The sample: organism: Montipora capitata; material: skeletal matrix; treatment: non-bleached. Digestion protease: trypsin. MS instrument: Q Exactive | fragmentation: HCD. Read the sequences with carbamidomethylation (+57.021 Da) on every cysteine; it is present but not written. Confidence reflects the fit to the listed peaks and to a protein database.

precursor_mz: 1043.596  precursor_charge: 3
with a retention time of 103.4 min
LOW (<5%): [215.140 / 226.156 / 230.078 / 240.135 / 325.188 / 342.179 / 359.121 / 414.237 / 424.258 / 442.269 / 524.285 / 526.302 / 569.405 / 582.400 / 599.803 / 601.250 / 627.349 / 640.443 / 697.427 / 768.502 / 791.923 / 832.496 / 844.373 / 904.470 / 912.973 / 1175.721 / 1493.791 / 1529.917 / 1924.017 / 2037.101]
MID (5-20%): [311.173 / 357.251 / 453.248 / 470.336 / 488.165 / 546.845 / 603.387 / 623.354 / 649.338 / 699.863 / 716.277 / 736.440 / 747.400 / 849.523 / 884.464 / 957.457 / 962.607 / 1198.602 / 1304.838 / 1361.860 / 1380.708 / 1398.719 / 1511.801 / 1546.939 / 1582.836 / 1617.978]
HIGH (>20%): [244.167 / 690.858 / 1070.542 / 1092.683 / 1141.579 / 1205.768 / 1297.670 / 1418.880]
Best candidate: NDEELN[Deamidated]KLLGGITIAQGGVLPNIQAVLLPK
Match confidence: high, 99%
Precursor neutral mass: 3127.766 Da
Stretches of unproven order: N1-D2, G10-I12, P21-I23, P29-K30
Annotated peaks: y10 1092.683 | y11 1205.768 | y14 1418.880 | y2 244.167 | b13-18^2 690.858 | b12 1297.670 | b9 1070.542 | y13 1361.860 | y10^2 546.845 | b13^2 699.863 | b17^2 884.464 | b14-18^2 747.400 | b8 957.457 | y15 1546.939 | y16 1617.978 | y3 357.251 | y11^2 603.387 | b13-18 1380.708 | b14 1511.801 | y12 1304.838 | b13 1398.719 | y4 470.336 | PNIQAV internal 623.354 | b4 488.165 | b15 1582.836 | b6 716.277 | b12^2 649.338 | PNIQ internal 453.248 | IT internal 215.140 | b20 2037.101 | y7 768.502 | b5 601.250 | y15-17 1529.917 | VLPN internal 424.258 | b15^2 791.923 | PNIQA internal 524.285 | b14-18 1493.791 | y6 640.443 | b3 359.121 | b18^2 912.973 | LPN internal 325.188 | b18-17^2 904.470 | b2 230.078 | b7 844.373 | b19 1924.017 | TIAQ internal 414.237 | y5 569.405 | QGGV internal 342.179 | y2-18 226.156